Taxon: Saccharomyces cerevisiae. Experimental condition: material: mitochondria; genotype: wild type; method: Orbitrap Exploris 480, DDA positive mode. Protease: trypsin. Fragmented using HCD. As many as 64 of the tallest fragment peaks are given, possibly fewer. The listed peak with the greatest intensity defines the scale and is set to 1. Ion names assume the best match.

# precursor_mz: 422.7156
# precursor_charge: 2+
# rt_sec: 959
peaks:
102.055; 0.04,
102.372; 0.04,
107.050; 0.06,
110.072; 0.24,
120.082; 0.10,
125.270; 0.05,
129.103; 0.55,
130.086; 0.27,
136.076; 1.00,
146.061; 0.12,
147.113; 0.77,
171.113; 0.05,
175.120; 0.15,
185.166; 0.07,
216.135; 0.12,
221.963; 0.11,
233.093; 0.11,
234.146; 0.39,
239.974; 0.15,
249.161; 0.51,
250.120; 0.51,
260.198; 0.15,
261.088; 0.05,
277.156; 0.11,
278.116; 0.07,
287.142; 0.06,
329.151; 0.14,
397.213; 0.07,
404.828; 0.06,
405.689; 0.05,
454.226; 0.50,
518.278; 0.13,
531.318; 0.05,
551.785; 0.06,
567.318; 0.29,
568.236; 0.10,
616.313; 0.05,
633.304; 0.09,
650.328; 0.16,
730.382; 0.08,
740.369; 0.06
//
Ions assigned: 147.113 (y1 +K); 234.146 (y2 +S); 397.213 (y3 +Y); 567.318 (y5 +IG); 730.382 (y6 +Y); 278.116 (b2 +NY); 129.103 (y1-H2O); 130.086 (y1-NH3); 216.135 (y2-H2O); 261.088 (b2-NH3); 250.120 (a2); 171.113 (internal-IG); 249.161 (internal-YI-CO); 277.156 (internal-YI); 136.076 (immonium Y)
Hits: {"NYIGYSK": "near certain, 99%"}
PTMs: none | Calculated monoisotopic mass: 843.4127 Da | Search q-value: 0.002 | Species: Saccharomyces cerevisiae | Measured neutral mass: 843.417 Da